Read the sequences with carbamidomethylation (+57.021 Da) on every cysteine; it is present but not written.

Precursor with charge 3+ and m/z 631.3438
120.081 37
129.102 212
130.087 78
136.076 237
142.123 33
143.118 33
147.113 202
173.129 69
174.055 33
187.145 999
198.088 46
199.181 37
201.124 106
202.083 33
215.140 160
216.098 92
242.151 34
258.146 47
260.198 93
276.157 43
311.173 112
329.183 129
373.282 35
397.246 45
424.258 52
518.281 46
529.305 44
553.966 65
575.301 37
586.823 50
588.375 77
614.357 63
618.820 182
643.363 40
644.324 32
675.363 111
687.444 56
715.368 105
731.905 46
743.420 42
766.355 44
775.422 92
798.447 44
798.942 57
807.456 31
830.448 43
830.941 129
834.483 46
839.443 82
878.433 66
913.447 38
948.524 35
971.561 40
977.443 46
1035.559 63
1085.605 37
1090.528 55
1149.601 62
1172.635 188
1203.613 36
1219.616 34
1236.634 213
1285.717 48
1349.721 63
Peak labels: 129.102: y1-H2O, 130.087: y1-NH3, 147.113: y1, 173.129: int. SL-CO, 187.145: y3²⁺, 198.088: int. QS-H2O, 201.124: int. SL, 202.083: int. SN, 215.140: b2, 216.098: int. QS, 242.151: int. IQ, 258.146: int. KE, 260.198: y2, 311.173: int. IQS-H2O, 329.183: int. IQS, 373.282: y3, 518.281: y9²⁺, 575.301: y10²⁺, 586.823: y11-CH4SO²⁺, 618.820: y11²⁺, 643.363: y12-CH4SO²⁺, 675.363: y12²⁺, 687.444: y6, 731.905: y13²⁺, 743.420: y14-CH4SO²⁺, 775.422: y14²⁺, 807.456: y15-CH4SO²⁺, 830.448: y15-H2O²⁺, 830.941: y15-NH3²⁺, 834.483: y7, 839.443: y15²⁺, 948.524: y8, 971.561: y9-CH4SO, 1035.559: y9, 1085.605: y10-CH4SO, 1149.601: y10, 1172.635: y11-CH4SO, 1219.616: y11-NH3, 1236.634: y11, 1285.717: y12-CH4SO, 1349.721: y12
Top candidate: TIQSLISNSNM(+15.99)GKEIIK
How sure: near certain, 99%
Runners-up: -
Modifications: oxidation on M11
Observed mass: 1891.010 Da
Order taken from the database: T1-I2, G12-E14

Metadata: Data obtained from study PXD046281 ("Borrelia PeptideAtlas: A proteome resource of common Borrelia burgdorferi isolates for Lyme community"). The origin of the sample is Borreliella burgdorferi. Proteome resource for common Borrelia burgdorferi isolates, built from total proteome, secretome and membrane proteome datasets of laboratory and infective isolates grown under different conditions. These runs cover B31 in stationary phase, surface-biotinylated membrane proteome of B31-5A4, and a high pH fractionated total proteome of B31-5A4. Experimental condition: run type: fraction series; strain: B31-5A4; extract: total proteome, high pH reversed-phase fractionation; fraction: fraction 12.